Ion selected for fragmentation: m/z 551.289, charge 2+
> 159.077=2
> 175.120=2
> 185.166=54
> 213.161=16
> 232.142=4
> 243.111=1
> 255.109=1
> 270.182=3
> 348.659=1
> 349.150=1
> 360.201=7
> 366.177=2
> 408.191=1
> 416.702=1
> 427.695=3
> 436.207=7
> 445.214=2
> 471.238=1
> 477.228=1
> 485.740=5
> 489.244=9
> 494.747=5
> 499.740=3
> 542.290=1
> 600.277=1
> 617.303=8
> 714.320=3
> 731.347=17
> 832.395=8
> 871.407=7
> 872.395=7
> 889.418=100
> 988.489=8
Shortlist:
1. LVGTNQEQGR (99%)
Calculated monoisotopic mass: 1100.5574 Da
Intensity explained: 96%
Bond coverage: 9 of 9
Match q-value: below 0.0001
Organism: Acididesulfobacillus acetoxydans
Precursor neutral mass: 1100.563 Da
Stretches of unproven order: none
Peak assignments:
y1	175.120
y2	232.142
y3	360.201
y4	489.244
y5	617.303
y6	731.347
y6^2+	366.177
y7	832.395
y7^2+	416.702
y8	889.418
y8^2+	445.214
y9	988.489
y9^2+	494.747
b2	213.161
b3	270.182
y4-18	471.238
y5-17	600.277
y6-17	714.320
y7-17^2+	408.191
y8-18	871.407
y8-17	872.395
y8-18^2+	436.207
y9-18^2+	485.740
a2	185.166
internal-GT	159.077
internal-NQ	243.111

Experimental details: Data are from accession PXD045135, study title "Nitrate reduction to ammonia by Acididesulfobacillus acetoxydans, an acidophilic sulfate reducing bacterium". The origin of the sample is Acididesulfobacillus acetoxydans. The proteins were cleaved with trypsin. Fragment spectra were generated by HCD and measured on Orbitrap Exploris 480.